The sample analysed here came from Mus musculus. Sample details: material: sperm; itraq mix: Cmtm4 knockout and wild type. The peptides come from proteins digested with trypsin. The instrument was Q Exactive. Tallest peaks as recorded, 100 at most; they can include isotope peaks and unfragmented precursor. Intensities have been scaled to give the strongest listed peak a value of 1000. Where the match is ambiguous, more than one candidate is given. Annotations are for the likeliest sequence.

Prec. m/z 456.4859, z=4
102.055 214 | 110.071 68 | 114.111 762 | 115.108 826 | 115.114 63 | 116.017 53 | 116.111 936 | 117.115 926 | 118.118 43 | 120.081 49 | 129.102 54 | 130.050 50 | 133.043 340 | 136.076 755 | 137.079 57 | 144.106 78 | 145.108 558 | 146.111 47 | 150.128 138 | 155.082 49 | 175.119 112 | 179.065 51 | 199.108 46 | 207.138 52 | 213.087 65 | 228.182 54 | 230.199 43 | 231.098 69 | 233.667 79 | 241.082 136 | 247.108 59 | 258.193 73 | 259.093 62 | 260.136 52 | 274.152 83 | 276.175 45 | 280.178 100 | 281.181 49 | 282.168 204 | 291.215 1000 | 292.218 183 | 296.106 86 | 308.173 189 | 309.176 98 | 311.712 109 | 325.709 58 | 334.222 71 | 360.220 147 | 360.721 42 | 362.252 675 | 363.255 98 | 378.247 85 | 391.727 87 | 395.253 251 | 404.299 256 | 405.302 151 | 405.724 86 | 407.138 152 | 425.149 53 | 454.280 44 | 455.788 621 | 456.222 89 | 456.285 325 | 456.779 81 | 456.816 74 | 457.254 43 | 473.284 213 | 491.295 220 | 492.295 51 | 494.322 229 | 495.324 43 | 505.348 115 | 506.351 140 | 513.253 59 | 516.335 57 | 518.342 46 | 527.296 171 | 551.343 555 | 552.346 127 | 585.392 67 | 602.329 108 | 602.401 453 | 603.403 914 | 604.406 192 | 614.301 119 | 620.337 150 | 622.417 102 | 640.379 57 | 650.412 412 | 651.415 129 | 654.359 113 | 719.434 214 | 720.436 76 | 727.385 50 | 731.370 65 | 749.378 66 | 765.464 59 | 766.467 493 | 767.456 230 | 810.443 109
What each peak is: 291.215 is y1 +K(itraq4), 362.252 is y2 +A, 491.295 is y3 +E, 620.337 is y4 +E, 749.378 is y5 +E, 282.168 is b1 +(itraq4)-H, 395.253 is b2 +L, 494.322 is b3 +V, 551.343 is b4 +G, 276.175 is b4^2+, 650.412 is b5 +V, 325.709 is b5^2+, 810.443 is b6 +C(cam), 405.724 is b6^2+, 473.284 is y3-H2O, 602.329 is y4-H2O, 731.370 is y5-H2O, 622.417 is a5, 407.138 is int(C(cam)YT-H2O), 425.149 is int(C(cam)YT), 102.055 is imm(E), 110.071 is imm(H), 133.043 is imm(C(cam)), 136.076 is imm(Y), 145.108 is whole tag, 114.111 is reporter, 115.108 is reporter, 115.114 is reporter, 116.111 is reporter, 117.115 is reporter, 118.118 is reporter M+1, 137.079 is imm(Y) M+1, 146.111 is whole tag M+1, 292.218 is y1 M+1, 363.255 is y2 M+1, 492.295 is y3 M+1, 495.324 is b3 M+1, 552.346 is b4 M+1, 651.415 is b5 M+1
Putative IDs: {"(itraq4)-HLVGVC(cam)YTEEEAK(itraq4)": 0.99}
PTMs: an iTRAQ 4-plex tag on the N-terminus, carbamidomethylation on C6 and an iTRAQ 4-plex tag on K13
Molecular formula: C74[13C]6H127N19[15N]2O25S
Monoisotopic mass: 1821.9175 Da
Precursor mass error: -1.6 ppm
Share of listed intensity explained: 58%
Organism: Mus musculus
Observed mass: 1821.914 Da